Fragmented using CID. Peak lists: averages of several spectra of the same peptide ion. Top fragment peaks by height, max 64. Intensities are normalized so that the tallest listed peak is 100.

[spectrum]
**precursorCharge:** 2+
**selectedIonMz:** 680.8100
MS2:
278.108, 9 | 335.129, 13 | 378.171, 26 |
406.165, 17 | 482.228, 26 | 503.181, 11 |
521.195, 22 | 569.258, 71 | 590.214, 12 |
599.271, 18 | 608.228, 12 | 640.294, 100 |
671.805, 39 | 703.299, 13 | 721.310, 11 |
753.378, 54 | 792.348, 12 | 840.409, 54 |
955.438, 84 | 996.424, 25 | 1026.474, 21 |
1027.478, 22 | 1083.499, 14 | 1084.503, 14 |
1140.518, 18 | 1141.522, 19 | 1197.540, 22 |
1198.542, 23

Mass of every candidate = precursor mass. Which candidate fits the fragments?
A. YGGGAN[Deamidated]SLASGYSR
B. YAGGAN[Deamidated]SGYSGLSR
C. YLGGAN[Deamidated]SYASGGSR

A, i.e. YGGGAN[Deamidated]SLASGYSR.

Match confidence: 99%
Fragment ions:
  482.228 y4
  569.258 y5 +S
  640.294 y6 +A
  753.378 y7 +L
  840.409 y8 +S
  955.438 y9 +N[Deamidated]
  1026.474 y10 +A
  1083.499 y11 +G
  1140.518 y12 +G
  1197.540 y13 +G
  599.271 y13 2+
  278.108 b3 +YGG
  335.129 b4 +G
  406.165 b5 +A
  521.195 b6 +N[Deamidated]
  608.228 b7 +S
  721.310 b8 +L
  792.348 b9 +A
  503.181 b6-H2O
  590.214 b7-H2O
  703.299 b8-H2O
  378.171 a5
  671.805 p-H2O 2+
  1027.478 y10 13C
  1084.503 y11 13C
  1141.522 y12 13C
  1198.542 y13 13C